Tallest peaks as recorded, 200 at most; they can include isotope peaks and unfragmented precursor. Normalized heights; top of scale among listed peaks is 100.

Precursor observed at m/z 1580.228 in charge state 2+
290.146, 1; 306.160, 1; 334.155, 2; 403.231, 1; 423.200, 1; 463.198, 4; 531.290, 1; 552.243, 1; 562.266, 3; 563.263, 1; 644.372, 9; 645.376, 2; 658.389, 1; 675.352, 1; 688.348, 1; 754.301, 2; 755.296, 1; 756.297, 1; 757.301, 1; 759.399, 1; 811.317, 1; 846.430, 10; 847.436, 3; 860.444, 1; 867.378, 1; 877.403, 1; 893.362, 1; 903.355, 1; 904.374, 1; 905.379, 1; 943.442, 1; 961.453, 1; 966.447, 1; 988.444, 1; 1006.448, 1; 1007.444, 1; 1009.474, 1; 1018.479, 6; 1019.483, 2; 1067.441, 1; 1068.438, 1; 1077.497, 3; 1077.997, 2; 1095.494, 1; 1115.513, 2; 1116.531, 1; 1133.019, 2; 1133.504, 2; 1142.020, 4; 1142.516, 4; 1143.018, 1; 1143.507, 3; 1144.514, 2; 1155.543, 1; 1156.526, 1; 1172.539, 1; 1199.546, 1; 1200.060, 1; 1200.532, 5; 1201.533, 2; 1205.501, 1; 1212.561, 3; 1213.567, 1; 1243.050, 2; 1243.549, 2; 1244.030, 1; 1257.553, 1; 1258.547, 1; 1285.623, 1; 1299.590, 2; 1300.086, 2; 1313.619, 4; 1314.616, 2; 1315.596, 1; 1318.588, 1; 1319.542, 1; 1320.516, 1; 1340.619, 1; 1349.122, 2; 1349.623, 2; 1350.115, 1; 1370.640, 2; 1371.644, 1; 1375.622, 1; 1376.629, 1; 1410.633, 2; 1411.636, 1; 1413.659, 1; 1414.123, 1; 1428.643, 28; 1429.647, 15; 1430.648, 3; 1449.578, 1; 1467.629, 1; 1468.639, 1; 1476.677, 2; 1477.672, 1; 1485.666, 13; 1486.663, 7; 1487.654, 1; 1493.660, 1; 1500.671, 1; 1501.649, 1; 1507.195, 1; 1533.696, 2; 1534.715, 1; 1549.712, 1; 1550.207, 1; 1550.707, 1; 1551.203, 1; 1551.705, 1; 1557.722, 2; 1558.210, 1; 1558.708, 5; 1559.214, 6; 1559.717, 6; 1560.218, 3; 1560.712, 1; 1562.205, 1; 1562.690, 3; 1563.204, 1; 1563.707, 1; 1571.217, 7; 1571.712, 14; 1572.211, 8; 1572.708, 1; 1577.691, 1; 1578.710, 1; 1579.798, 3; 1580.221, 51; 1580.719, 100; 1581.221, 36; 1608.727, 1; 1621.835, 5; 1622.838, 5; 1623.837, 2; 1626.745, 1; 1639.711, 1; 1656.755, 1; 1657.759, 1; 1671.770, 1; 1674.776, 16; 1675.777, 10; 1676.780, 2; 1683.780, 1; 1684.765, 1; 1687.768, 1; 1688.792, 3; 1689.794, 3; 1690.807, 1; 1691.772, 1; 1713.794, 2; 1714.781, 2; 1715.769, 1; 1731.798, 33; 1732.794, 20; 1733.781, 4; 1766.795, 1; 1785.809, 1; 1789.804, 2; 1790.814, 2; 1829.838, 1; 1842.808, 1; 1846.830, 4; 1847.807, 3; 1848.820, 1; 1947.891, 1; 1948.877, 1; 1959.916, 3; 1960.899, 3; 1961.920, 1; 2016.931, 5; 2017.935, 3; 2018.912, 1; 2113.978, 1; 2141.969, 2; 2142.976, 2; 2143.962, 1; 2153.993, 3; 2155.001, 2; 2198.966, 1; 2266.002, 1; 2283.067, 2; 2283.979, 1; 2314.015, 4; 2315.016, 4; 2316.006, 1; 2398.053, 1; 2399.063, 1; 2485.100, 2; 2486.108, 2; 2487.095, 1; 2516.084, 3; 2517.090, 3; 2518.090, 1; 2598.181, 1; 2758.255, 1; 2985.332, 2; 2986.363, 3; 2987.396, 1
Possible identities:
#1 FWEVISDEHGIDPTGTYH[Carbamidomethyl]GDSDLQLDR - 90%
Formula: C138H199N37O49
Theoretical neutral mass: 3158.4217 Da
Matched intensity: 72%
Bonds covered: 24 of 26
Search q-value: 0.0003
Measured neutral mass: 3158.441 Da
Order taken from the database: F1-W2, P13-T14
Fragment ions: 290.146: y2 | 306.160: a2 | 334.155: b2 | 403.231: y3 | 423.200: internal-HGID | 463.198: b3 | 531.290: y4 | 562.266: b4 | 644.372: y5 | 645.376: y5 M+1 | 675.352: b5 | 759.399: y6 | 846.430: y7 | 847.436: y7 M+1 | 877.403: b7 | 943.442: y8-H2O | 961.453: y8 | 988.444: b8-H2O | 1006.448: b8 | 1007.444: b8 M+1 | 1018.479: y9 | 1019.483: y9 M+1 | 1077.497: y19++ | 1077.997: y19++ M+1 | 1133.019: y20-H2O++ | 1133.504: y20-NH3++ | 1142.020: y20++ | 1142.516: y20++ M+1 | 1143.018: y20++ M+2 | 1172.539: a10 | 1199.546: y21++ | 1200.532: b10 | 1201.533: b10 M+1 | 1212.561: y10 | 1213.567: y10 M+1 | 1243.050: y22++ | 1243.549: y22++ M+1 | 1285.623: a11 | 1299.590: y23++ | 1300.086: y23++ M+1 | 1313.619: b11 | 1314.616: b11 M+1 | 1340.619: y24-NH3++ | 1349.122: y24++ | 1349.623: y24++ M+1 | 1350.115: y24++ M+2 | 1375.622: y11 | 1376.629: y11 M+1 | 1410.633: b12-H2O | 1411.636: b12-H2O M+1 | 1413.659: y25++ | 1428.643: b12 | 1429.647: b12 M+1 | 1430.648: b12 M+2 | 1476.677: y12 | 1477.672: y12 M+1 | 1533.696: y13 | 1571.217: parent-H2O++ | 1571.712: parent-H2O++ M+1 | 1572.211: parent-H2O++ M+2 | 1572.708: parent-H2O++ M+3 | 1580.221: parent++ | 1580.719: parent++ M+1 | 1581.221: parent++ M+2 | 1608.727: b14-H2O | 1626.745: b14 | 1683.780: b15 | 1713.794: y15-H2O | 1731.798: y15 | 1732.794: y15 M+1 | 1766.795: b16-H2O | 1846.830: y16 | 1947.891: b17 | 1959.916: y17 | 2016.931: y18 | 2017.935: y18 M+1 | 2113.978: a18 | 2141.969: b18 | 2142.976: b18 M+1 | 2143.962: b18 M+2 | 2153.993: y19 | 2155.001: y19 M+1 | 2198.966: b19 | 2266.002: y20-NH3 | 2314.015: b20 | 2315.016: b20 M+1 | 2316.006: b20 M+2 | 2398.053: y21 | 2399.063: y21 M+1 | 2485.100: y22 | 2486.108: y22 M+1 | 2487.095: y22 M+2 | 2516.084: b22 | 2517.090: b22 M+1 | 2518.090: b22 M+2 | 2598.181: y23 | 2985.332: b26

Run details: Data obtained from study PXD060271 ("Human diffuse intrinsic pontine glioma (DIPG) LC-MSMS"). Organism(s): Homo sapiens. Sample conditions: material: cells; extract: anti-Flag immunoprecipitation. Peptides were generated by digestion with trypsin. Instrument = Q Exactive HF; fragmentation = HCD.